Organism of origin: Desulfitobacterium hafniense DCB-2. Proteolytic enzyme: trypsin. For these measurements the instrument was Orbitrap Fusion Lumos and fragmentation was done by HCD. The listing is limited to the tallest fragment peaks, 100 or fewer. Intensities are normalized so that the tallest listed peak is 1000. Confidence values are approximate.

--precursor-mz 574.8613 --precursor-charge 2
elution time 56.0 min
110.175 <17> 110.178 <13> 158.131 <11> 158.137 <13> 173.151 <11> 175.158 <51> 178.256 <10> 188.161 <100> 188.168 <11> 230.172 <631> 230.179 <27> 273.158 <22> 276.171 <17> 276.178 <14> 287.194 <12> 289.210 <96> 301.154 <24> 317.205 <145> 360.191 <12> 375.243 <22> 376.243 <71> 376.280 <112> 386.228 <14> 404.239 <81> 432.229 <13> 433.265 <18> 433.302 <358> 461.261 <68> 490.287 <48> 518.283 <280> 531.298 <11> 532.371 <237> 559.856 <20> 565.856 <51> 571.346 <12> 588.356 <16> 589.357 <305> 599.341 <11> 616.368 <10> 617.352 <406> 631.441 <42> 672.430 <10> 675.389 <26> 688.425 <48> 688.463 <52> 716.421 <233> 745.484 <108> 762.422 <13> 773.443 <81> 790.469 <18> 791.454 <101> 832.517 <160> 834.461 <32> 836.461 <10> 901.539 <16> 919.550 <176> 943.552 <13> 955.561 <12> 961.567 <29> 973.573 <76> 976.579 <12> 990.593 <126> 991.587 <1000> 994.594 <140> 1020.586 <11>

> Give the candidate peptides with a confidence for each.
(tmt)-SSGGVVGK(tmt)
Assignment confidence: 0.99

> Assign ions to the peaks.
* 230.17 = cleaved tag
* 289.21 = a1
* 301.15 = internal SGGV
* 317.21 = b1
* 376.24 = a2
* 376.28 = y1
* 386.23 = b2-18
* 404.24 = b2
* 433.27 = a3
* 433.30 = y2
* 461.26 = b3
* 490.29 = a4
* 518.28 = b4
* 532.37 = y3
* 565.86 = p-18(2+)
* 589.36 = a5
* 599.34 = b5-18
* 617.35 = b5
* 631.44 = y4
* 688.43 = a6
* 688.46 = y5
* 716.42 = b6
* 745.48 = y6
* 773.44 = b7
* 832.52 = y7